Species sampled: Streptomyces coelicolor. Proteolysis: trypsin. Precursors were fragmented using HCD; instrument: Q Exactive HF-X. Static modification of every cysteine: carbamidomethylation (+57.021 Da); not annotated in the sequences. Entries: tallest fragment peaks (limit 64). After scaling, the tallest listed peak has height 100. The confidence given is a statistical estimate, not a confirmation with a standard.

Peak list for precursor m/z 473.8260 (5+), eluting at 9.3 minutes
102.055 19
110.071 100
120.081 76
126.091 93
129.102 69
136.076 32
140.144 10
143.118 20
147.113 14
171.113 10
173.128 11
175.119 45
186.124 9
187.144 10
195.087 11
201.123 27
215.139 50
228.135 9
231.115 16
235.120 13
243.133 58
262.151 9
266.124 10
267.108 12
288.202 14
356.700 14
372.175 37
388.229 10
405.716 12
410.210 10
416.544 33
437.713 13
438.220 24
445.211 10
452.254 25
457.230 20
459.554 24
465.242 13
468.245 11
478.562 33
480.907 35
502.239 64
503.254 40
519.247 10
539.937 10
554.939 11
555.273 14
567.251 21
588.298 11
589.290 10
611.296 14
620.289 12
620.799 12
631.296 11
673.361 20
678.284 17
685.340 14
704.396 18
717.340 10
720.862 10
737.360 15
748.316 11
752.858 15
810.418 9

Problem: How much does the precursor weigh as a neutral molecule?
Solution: The neutral mass is 2364.094 Da, from (m/z − 1.00728) × 5.

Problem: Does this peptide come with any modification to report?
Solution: Yes, it bears acetylation on K15 and oxidation on M17.

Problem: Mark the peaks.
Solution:
mz,ion
175.119,y1 +R
262.151,y2 +S
567.251,y5 +GM(+15.99)T
737.360,y6 +K(+42.01)
437.713,y7(2+) +H
620.289,y10(2+) +EHV
459.554,y11(3+) +H
717.340,y12(2+) +G
478.562,y12(3+)
752.858,y13(2+) +A
502.239,y13(3+)
539.937,y14(3+) +L
243.133,b2 +IE
372.175,b3 +E
519.247,b4 +F
748.316,b6 +ND
503.254,y5-CH4SO
673.361,y6-CH4SO
810.418,y7-CH4SO
405.716,y7-CH4SO(2+)
588.298,y10-CH4SO(2+)
611.296,y10-H2O(2+)
685.340,y12-CH4SO(2+)
720.862,y13-CH4SO(2+)
215.139,a2
195.087,internal GH
228.135,internal K(+42.01)G
266.124,internal AGH
267.108,internal HE
102.055,imm(E)
110.071,imm(H)
120.081,imm(F)
126.091,imm(K(ac)-NH3)
143.118,imm(K(ac))

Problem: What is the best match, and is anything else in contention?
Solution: IEEFNDLAGHEHVHK(+42.01)GM(+15.99)TSR (firm, 99%)

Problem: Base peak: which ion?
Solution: The identity of the m/z 110.071 peak is imm(H): the immonium ion of histidine.

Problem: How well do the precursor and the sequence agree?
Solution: Calc. m/z 473.8256, error +0.8 ppm.

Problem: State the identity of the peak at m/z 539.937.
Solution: m/z 539.937 is due to y14(3+), that is, the last 14 residues (LAGHEHVHKGMTSR), charge 3+.

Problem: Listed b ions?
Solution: b2, b3, b4 and b6.